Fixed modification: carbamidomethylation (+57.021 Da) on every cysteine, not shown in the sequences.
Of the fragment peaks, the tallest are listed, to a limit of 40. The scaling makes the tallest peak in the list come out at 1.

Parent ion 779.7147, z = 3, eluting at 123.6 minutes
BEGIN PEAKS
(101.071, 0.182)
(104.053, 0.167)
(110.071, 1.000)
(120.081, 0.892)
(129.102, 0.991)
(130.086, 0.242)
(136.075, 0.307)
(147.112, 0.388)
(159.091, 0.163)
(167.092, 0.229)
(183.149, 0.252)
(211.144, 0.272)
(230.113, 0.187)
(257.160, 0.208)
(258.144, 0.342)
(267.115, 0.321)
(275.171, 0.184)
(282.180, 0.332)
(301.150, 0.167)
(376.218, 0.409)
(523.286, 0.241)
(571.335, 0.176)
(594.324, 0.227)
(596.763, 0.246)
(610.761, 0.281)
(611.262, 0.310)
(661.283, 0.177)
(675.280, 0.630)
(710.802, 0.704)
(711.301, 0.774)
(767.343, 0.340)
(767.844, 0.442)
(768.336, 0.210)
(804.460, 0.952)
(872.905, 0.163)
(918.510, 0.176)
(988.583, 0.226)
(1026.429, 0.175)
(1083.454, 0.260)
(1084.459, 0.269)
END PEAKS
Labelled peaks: H immonium at 110.071, y1-18 at 129.102, y7 at 804.460, F immonium at 120.081, b13^2+ iso1 at 711.301, b13^2+ at 710.802, b12^2+ at 675.280, b14^2+ iso1 at 767.844, y3 at 376.218, y1 at 147.112, y2-17 at 258.144, b14^2+ at 767.343, int(ALP) at 282.180, b11^2+ iso1 at 611.262, b11^2+ at 610.761, int(LP) at 211.144, b10 iso1 at 1084.459, b10 at 1083.454, int(LP-28) at 183.149, y1-17 at 130.086, y4 at 523.286, y5 at 594.324, y9 at 988.583, y2-18 at 257.160, int(TQ) at 230.113, y2 at 275.171, Q immonium at 101.071, b9 at 1026.429, b3 at 301.150, M immonium at 104.053
Candidates:
1. KGDTFSCMVGHEALPLAFTQK - 99%
Chemical formula: C103H161N27O31S2
Theoretical neutral mass: 2336.1293 Da
Matched intensity: 85%
Measured neutral mass: 2336.122 Da

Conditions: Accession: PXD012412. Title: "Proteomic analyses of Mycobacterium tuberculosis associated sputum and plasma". Species in the dataset: Mycobacterium tuberculosis and Homo sapiens. The enzyme used for digestion was trypsin. The mass spectrometer used was Q Exactive, with HCD as the fragmentation method.